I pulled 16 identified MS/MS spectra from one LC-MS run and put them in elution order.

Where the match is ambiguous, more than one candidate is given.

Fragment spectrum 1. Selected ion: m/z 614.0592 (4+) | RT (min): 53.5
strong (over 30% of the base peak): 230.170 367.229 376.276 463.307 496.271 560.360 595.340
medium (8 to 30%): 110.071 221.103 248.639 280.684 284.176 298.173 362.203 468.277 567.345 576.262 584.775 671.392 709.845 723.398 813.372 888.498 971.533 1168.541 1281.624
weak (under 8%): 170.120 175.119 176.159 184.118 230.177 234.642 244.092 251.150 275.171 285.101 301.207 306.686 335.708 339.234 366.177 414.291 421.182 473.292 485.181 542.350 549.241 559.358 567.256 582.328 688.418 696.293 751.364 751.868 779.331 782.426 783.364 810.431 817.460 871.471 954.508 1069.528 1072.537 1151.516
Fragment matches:
ion	m/z
y1	376.276
y2	463.307
y3	560.360
y3 2+	280.684
y4	688.418
y5	817.460
y6	888.498
b1	367.229
b1 2+	184.118
b2	496.271
b2 2+	248.639
b3	595.340
b3 2+	298.173
b4	723.398
b4 2+	362.203
b5	810.431
b8	1168.541
b8 2+	584.775
b9	1281.624
b10 2+	709.845
b11 2+	783.364
y3-H2O	542.350
y4-NH3	671.392
y4-H2O 2+	335.708
y6-NH3	871.471
y7-CH4SO	971.533
b8-NH3	1151.516
b8-NH3 2+	576.262
a1	339.234
a2	468.277
a3	567.345
internal NE	244.092
internal IH	251.150
internal HM[Oxidation]	285.101
internal DIH	366.177
internal HM[Oxidation]AE	485.181
Imm-H	110.071
tag ion	230.170
Candidates:
- [TMT6plex]-HEVQSNEDIHM[Oxidation]AEQPSK[TMT6plex] (0.99)

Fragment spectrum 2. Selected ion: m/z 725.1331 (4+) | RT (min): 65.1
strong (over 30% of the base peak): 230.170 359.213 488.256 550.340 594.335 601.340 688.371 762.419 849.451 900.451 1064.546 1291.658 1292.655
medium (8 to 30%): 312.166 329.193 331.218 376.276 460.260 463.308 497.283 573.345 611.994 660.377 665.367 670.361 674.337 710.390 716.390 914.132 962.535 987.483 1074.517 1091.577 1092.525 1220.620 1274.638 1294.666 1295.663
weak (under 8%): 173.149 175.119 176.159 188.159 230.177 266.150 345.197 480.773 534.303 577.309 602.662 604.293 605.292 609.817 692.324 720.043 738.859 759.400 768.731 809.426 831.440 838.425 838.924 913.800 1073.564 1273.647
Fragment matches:
ion	m/z
y1	175.119
y3	329.193
y5	497.283
y6	594.335
y8	809.426
y11	1064.546
b1	345.197
b4 2+	480.773
b6 2+	609.817
b7 2+	674.337
b8 2+	738.859
b9 3+	611.994
b14 3+	768.731
y3-NH3	312.166
y6-NH3	577.309
y14-H2O 2+	831.440
tag ion	230.170
Candidates:
- [TMT6plex]-DK[TMT6plex]EEEEEEK[TMT6plex]PGTSQPPAPGR (0.90)
Probably co-isolated: [TMT6plex]-EEISPDSSK[TMT6plex] (2+, m/z 725.40): y1 376.276, y2 463.308, b2 488.256, y3 550.340, b3 601.340, y4 665.367, b4 688.371, y5 762.419, y6 849.451, b6 900.451, y7 962.535, b7 987.483, b8 1074.517, y8 1091.577

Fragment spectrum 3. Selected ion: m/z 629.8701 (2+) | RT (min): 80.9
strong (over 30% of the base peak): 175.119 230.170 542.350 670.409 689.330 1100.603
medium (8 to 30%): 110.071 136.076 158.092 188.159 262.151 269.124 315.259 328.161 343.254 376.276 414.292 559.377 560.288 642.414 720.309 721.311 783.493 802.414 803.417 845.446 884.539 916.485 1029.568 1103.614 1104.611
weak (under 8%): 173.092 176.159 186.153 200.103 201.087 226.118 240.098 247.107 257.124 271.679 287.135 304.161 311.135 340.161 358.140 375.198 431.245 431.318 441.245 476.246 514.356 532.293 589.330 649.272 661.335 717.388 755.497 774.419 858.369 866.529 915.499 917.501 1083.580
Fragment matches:
ion	m/z
y1	175.119
y2	304.161
y3	375.198
y4	476.246
y5	589.330
y6	717.388
y7	845.446
y8	916.485
b1	343.254
b2	414.292
b3	542.350
b4	670.409
b5	783.493
b6	884.539
y1-NH3	158.092
y2-NH3	287.135
b6-H2O	866.529
a1	315.259
a3	514.356
a4	642.414
a5	755.497
internal AQQ	328.161
internal AQQL	441.245
tag ion	230.170
Candidates:
- [TMT6plex]-LAQQLTAER (0.99)
Probably co-isolated: [TMT6plex]-SNEELILHAGEC[Carbamidomethyl]QR (3+, m/z 628.99): b2 431.245, b3 560.288, y5 649.272, b4 689.330, y6 720.309, b5 802.414, b6 915.499

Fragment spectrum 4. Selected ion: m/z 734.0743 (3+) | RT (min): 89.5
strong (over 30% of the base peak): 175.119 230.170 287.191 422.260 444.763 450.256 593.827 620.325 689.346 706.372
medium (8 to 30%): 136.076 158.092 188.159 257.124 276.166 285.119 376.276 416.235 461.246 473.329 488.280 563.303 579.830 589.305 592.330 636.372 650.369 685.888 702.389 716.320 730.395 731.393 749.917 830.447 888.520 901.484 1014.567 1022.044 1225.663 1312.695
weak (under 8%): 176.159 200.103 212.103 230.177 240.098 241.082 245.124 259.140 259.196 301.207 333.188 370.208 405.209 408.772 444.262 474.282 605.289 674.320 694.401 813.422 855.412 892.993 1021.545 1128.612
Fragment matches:
ion	m/z
y1	175.119
y3	333.188
y4	461.246
y5	589.305
y6	702.389
y7	830.447
y8	901.484
y9	1014.567
y10	1128.612
y11	1225.663
y12	1312.695
y14 2+	892.993
b1	301.207
b2	416.235
b4	888.520
b4 2+	444.763
b5 2+	488.280
b7 2+	593.827
b8 2+	650.369
b9 2+	685.888
b10 2+	749.917
y1-NH3	158.092
y2-NH3	245.124
y7-NH3	813.422
internal QLQ	370.208
tag ion	230.170
Candidates:
- [TMT6plex]-ADK[TMT6plex]DSPNLAQLQQASR (0.99)

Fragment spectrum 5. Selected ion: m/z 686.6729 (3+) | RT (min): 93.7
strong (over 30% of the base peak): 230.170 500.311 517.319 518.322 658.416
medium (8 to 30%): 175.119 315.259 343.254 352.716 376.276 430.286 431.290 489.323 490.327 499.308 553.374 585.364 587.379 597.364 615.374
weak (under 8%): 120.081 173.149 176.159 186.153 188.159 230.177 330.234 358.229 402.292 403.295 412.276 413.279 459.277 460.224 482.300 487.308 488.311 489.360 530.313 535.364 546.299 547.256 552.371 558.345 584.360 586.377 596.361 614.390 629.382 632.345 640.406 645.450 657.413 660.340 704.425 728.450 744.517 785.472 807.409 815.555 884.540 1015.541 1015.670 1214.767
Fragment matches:
ion	m/z
y1	175.119
y4	704.425
y4 2+	352.716
b2	460.224
b3	547.256
b4	660.340
b5	807.409
a4	632.345
Imm-F	120.081
tag ion	230.170
Candidates:
- [TMT6plex]-DDSLFSSEEDGK[TMT6plex]DR (0.90)

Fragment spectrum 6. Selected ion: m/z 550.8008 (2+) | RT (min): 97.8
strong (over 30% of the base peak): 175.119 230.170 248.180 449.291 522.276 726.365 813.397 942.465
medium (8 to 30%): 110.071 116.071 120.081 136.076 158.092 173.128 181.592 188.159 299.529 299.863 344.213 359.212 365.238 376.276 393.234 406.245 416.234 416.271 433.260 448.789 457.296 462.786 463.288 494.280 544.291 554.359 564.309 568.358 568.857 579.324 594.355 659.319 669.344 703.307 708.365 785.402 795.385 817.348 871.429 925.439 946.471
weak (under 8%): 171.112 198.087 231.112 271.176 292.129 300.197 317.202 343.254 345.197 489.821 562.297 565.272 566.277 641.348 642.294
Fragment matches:
ion	m/z
y1	175.119
y5	579.324
y6	708.365
b1	393.234
b2	522.276
b3	669.344
b4	726.365
b5	813.397
y1-NH3	158.092
y2-NH3	271.176
y5-NH3	562.297
b5-H2O	795.385
a1	365.238
a2	494.280
a3	641.348
a5	785.402
internal FGS	292.129
Imm-F	120.081
Imm-Y	136.076
tag ion	230.170
Candidates:
- [TMT6plex]-YEFGSLR (0.99)

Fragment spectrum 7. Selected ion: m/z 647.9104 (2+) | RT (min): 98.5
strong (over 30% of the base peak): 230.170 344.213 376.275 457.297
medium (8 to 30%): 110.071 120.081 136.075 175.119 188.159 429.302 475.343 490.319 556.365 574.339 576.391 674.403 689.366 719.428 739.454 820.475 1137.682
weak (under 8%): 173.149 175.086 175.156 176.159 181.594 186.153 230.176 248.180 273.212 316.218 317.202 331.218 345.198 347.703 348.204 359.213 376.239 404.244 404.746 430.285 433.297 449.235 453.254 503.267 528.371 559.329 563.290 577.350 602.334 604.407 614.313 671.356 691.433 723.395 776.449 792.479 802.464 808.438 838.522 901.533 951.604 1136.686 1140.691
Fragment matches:
ion	m/z
y1	376.275
y2	475.343
y3	576.391
y4	739.454
y5	838.522
y6	951.604
b1	344.213
b2	457.297
b3	556.365
b4	719.428
b5	820.475
b5-H2O	802.464
b6-H2O	901.533
a1	316.218
a2	429.302
a3	528.371
a4	691.433
a5	792.479
Imm-Y	136.075
tag ion	230.170
Candidates:
- [TMT6plex]-NLVYTVK[TMT6plex] (0.99)

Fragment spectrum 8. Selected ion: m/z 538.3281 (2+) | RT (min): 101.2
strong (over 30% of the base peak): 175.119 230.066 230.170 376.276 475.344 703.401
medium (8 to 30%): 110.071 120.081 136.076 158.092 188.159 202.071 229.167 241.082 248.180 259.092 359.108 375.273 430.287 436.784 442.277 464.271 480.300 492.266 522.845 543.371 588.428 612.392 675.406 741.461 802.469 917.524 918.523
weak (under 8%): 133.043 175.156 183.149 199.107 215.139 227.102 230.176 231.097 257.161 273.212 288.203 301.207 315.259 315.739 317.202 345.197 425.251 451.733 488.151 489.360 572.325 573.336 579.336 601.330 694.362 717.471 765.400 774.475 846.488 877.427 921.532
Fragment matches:
ion	m/z
y1	175.119
b1	317.202
b2	430.287
b3	543.371
b4	703.401
b5	802.469
y1-NH3	158.092
y2-NH3	257.161
a4	675.406
a5	774.475
Imm-C(cam)	133.043
tag ion	230.170
Candidates:
- [TMT6plex]-SLLC[Carbamidomethyl]VVR (0.90)

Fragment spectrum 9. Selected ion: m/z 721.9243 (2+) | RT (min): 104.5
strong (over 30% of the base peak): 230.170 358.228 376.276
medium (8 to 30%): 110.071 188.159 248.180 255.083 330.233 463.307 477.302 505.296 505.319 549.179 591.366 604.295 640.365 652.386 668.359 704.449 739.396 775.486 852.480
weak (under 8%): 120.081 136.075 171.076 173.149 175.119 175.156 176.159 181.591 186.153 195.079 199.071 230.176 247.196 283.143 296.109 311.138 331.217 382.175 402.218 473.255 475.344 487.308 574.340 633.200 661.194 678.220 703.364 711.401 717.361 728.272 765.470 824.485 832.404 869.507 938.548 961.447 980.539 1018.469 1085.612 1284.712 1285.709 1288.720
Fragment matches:
ion	m/z
y1	376.276
y2	463.307
y3	591.366
y4	704.449
y5	775.486
y6	938.548
y7	1085.612
b1	358.228
b2	505.296
b3	668.359
b4	739.396
b5	852.480
b6	980.539
y3-NH3	574.340
a1	330.233
a2	477.302
a3	640.365
a4	711.401
a5	824.485
internal FY-CO	283.143
internal FY	311.138
internal FYA	382.175
Imm-F	120.081
Imm-Y	136.075
tag ion	230.170
Candidates:
- [TMT6plex]-QFYALQSK[TMT6plex] (0.99)

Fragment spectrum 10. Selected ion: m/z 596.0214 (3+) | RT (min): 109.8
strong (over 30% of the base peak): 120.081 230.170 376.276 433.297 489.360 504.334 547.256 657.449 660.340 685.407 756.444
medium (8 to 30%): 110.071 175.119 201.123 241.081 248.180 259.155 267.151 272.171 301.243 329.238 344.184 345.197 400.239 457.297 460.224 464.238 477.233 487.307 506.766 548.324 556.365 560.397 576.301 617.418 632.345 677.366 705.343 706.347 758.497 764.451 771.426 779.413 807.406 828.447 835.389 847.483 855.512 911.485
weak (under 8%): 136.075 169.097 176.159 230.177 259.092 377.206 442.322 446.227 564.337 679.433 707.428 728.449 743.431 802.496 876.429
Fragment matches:
ion	m/z
y1	376.276
y2	504.334
y3	617.418
y6	802.496
b1	329.238
b2	457.297
b3	556.365
b4	685.407
b5	756.444
b6	855.512
y2-NH3	487.307
y5-NH3	728.449
a1	301.243
tag ion	230.170
Candidates:
- [TMT6plex]-VQVEAVEGGALQK[TMT6plex] (0.99)
Probably co-isolated: [TMT6plex]-DDSLFSSEEDGK[TMT6plex] (3+, m/z 596.30): y2 433.297, b2 460.224, b3 547.256, y3 548.324, b4 660.340, y4 677.366, b5 807.406

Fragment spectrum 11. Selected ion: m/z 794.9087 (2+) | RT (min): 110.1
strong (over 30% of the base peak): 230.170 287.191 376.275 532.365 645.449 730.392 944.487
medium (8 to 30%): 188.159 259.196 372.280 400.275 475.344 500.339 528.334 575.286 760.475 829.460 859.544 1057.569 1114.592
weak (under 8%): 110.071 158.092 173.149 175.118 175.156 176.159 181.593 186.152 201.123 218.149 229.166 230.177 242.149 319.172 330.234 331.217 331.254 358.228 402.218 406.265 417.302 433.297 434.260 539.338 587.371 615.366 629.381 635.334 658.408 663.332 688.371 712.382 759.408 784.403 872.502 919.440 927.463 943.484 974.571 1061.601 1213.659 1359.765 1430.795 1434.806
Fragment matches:
ion	m/z
y1	376.275
y2	539.338
b1	331.217
b3	575.286
b4	688.371
b5	759.408
b6	919.440
tag ion	230.170
Candidates:
- [TMT6plex]-TEDLAC[Carbamidomethyl]MYK[TMT6plex] (0.90)
Probably co-isolated: [TMT6plex]-GLQSDVDIGVK[TMT6plex] (2+, m/z 794.97): b2 400.275, y2 475.344, b3 528.334, y3 532.365, b4 615.366, y4 645.449, b5 730.392, y5 760.475, b6 829.460, y6 859.544, b7 944.487, y7 974.571, b8 1057.569, y8 1061.601, b9 1114.592, b10 1213.659

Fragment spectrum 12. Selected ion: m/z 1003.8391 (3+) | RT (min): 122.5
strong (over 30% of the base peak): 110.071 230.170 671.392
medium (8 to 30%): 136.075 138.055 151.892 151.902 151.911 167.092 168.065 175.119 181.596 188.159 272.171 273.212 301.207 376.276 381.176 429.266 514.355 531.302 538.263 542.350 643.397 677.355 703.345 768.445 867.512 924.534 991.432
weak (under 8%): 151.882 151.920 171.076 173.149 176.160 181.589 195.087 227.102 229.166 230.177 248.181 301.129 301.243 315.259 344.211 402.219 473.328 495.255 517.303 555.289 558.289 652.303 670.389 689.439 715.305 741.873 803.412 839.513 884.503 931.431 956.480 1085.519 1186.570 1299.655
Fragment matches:
ion	m/z
y1	175.119
y5	555.289
y9	956.480
y10	1085.519
y11	1186.570
y12	1299.655
b1	301.207
b3	429.266
b4	542.350
b5	671.392
b6	768.445
b7	867.512
b8	924.534
b9 2+	531.302
b11 2+	677.355
b12 2+	741.873
y5-NH3	538.263
y6-NH3	652.303
a1	273.212
a4	514.355
a5	643.397
internal GH-CO	167.092
internal GH	195.087
internal EP	227.102
internal HY	301.129
internal PGPE	381.176
Imm-H	110.071
Imm-Y	136.075
tag ion	230.170
Candidates:
- [TMT6plex]-AAGLEPVGHYEEVELTETSVNPGPER (0.99)

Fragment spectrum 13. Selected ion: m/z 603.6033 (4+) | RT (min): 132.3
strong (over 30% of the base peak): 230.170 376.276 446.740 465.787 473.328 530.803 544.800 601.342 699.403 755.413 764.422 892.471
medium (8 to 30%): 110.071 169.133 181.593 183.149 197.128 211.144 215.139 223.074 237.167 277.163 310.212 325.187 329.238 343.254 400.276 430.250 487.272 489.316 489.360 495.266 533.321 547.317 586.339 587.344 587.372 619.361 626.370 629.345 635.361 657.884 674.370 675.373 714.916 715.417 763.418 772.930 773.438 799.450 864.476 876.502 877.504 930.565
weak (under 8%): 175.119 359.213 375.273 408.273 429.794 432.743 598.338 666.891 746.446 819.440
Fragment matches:
ion	m/z
y1	376.276
y2	489.360
y10 2+	714.916
b1	329.238
b4	629.345
b6	799.450
tag ion	230.170
Candidates:
- [TMT6plex]-VGQDLGIAPTVIRDEELK[TMT6plex] (0.90)
Probably co-isolated: [TMT6plex]-VAPEEHPVLLTEAPLNPK[TMT6plex] (4+, m/z 603.85): b2 400.276, y2 473.328, y3 587.372, b4 626.370, b5 755.413, b6 892.471

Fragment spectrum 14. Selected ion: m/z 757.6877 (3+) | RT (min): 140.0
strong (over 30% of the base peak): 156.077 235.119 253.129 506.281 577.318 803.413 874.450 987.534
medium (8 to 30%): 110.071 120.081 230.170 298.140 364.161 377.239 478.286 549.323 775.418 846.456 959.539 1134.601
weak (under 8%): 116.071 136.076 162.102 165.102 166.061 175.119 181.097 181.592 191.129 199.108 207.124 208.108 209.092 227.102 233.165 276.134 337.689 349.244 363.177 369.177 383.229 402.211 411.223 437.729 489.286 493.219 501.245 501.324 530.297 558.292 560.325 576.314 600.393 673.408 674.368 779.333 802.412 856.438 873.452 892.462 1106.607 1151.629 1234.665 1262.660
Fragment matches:
ion	m/z
y1	175.119
y3	501.245
y5	779.333
b3	489.286
b4	560.325
b5	673.408
Imm-F	120.081
Imm-Y	136.076
tag ion	230.170
Candidates:
- [TMT6plex]-TASAIYSGYSFDYDYYR (0.90)

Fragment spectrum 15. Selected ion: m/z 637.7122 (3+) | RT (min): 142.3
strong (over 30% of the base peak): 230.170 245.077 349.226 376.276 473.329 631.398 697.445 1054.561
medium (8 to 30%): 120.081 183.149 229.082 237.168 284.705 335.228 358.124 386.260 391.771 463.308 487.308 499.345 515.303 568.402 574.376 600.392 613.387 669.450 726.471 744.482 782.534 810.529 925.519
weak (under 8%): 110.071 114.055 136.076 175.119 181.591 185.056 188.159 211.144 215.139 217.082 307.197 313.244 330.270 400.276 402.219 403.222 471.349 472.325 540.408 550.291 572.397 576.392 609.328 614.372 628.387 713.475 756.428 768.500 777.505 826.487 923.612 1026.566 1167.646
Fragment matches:
ion	m/z
y1	376.276
y2	473.329
y2 2+	237.168
y3	574.376
y4	631.398
y5	744.482
y10 2+	777.505
b1	114.055
b2	229.082
b3	358.124
b6	925.519
b7	1054.561
b8	1167.646
y4-H2O	613.387
y4-NH3	614.372
y4-H2O 2+	307.197
y5-H2O	726.471
y10-H2O 2+	768.500
a7	1026.566
internal PI-CO	183.149
internal PI	211.144
internal DE-CO	217.082
internal DE	245.077
internal IK[TMT6plex]	471.349
internal K[TMT6plex]E	487.308
internal PIK[TMT6plex]	568.402
internal IK[TMT6plex]E	600.392
internal EPIK[TMT6plex]	697.445
internal IK[TMT6plex]EI	713.475
internal PIK[TMT6plex]EI	810.529
internal PIK[TMT6plex]EIL	923.612
tag ion	230.170
Candidates:
- [Acetyl]-ADEPIK[TMT6plex]EILGTPK[TMT6plex] (0.99)

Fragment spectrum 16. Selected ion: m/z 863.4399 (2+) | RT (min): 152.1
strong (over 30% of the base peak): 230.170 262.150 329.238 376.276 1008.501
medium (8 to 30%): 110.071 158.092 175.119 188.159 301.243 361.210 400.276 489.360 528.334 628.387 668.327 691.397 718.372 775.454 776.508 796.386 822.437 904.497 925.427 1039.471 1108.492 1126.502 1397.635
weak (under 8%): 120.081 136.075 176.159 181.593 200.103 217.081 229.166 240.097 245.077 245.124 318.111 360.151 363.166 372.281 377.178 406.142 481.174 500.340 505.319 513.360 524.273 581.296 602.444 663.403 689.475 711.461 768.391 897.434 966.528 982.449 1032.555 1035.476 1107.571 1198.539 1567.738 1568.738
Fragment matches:
ion	m/z
y1	175.119
y2	262.150
y3	377.178
y6	718.372
y9	1035.476
y10	1198.539
y12	1397.635
b1	329.238
b2	400.276
b3	528.334
b4	691.397
b5	822.437
b7	1008.501
b8	1107.571
y1-NH3	158.092
y2-NH3	245.124
y3-NH3	360.151
a1	301.243
a2	372.281
a3	500.340
a4	663.403
internal AQ	200.103
internal ED-CO	217.081
internal ED	245.077
internal MAD	318.111
internal AQY	363.166
internal YMAD	481.174
Imm-Y	136.075
tag ion	230.170
Candidates:
- [TMT6plex]-VAQYMADVLEDSR (0.99)

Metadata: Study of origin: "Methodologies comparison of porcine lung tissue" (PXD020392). This sample is of Sus scrofa domesticus origin. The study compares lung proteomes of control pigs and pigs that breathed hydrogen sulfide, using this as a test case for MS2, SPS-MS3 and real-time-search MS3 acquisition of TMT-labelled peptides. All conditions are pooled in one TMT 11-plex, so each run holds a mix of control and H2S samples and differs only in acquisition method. Recorded for this sample: material: lung tissue; tmt mix: control and hydrogen sulfide inhalation lung samples; fraction: fraction 4. Cleavage enzyme: trypsin. MS instrument: Orbitrap Fusion Lumos | fragmentation: HCD.